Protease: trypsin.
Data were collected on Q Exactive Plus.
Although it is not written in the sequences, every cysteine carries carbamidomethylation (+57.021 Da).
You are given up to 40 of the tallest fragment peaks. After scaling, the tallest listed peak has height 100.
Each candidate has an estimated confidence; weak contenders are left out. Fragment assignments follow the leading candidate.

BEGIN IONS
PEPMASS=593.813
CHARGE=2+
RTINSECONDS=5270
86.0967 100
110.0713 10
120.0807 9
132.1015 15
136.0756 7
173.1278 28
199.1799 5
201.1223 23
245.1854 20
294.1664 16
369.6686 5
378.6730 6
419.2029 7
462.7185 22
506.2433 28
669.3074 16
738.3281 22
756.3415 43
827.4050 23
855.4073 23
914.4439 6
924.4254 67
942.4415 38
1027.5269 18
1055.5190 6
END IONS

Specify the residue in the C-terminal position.
Leucine or isoleucine (L/I)

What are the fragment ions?
86.10	imm. L/I
110.07	imm. H
132.10	y1
136.08	imm. Y
173.13	internal SL-28
201.12	internal SL
245.19	y2
294.17	b2
369.67	b6-18^2+
378.67	b6^2+
419.20	b7-18^2+
462.72	b8-18^2+
506.24	b4
669.31	b5
738.33	b6-18
756.34	b6
855.41	b7
914.44	a8
924.43	b8-18
942.44	b8
1027.53	a9
1055.52	b9

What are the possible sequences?
RHPDYSVSLL
Match confidence: firm
Competing matches: nothing close

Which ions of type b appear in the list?
b2, b4, b5, b6, b7, b8 and b9.

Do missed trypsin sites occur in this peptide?
n = 1; after R1.

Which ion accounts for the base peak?
m/z 86.0967 is assigned as imm. L/I, that is, the immonium ion of leucine or isoleucine.

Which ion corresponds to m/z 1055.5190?
The ion observed at m/z 1055.5190 is b9. It represents the first 9 residues (RHPDYSVSL), charge 1+.